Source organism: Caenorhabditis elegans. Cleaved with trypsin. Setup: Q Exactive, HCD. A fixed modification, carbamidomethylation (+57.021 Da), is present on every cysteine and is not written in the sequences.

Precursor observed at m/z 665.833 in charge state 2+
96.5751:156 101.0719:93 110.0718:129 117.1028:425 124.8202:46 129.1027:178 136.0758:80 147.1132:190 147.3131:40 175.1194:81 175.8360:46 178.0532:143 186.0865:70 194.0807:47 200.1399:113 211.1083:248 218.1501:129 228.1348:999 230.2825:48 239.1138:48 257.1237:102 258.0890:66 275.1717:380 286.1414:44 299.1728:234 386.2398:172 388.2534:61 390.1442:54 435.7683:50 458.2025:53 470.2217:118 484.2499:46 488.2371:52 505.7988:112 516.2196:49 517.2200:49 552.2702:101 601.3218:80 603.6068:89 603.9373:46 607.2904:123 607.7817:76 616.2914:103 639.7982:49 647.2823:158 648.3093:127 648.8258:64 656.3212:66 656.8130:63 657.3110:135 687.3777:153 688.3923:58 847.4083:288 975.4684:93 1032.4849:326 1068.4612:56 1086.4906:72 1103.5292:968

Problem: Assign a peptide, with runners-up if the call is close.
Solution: VQAGQCGNQIGAK, probability 0.99

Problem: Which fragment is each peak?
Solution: y1 147.1132; y2 218.1501; y3 275.1717; y4 388.2534; y7 687.3777; y8 847.4083; y9 975.4684; y9++ 488.2371; y10 1032.4849; y11 1103.5292; y11++ 552.2702; y12++ 616.2914; b2 228.1348; b3 299.1728; b5 484.2499; y1-H2O 129.1027; y11-NH3 1086.4906; y12-NH3++ 607.7817; b2-NH3 211.1083; a2 200.1399; parent-NH3++ 657.3110; internal GQ 186.0865; internal QAG 257.1237; imm(Q) 101.0719

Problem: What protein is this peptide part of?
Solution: Tubulin beta chain (ben-1, Q18817), residues 7 to 19.

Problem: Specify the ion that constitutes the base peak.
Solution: The peak at m/z 228.1348 is the ion b2, which here means the first 2 residues (VQ), charge 1+.

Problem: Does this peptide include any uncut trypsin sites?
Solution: No site was missed.

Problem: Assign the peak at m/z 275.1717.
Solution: m/z 275.1717 = y3; the last 3 residues (GAK), charge 1+.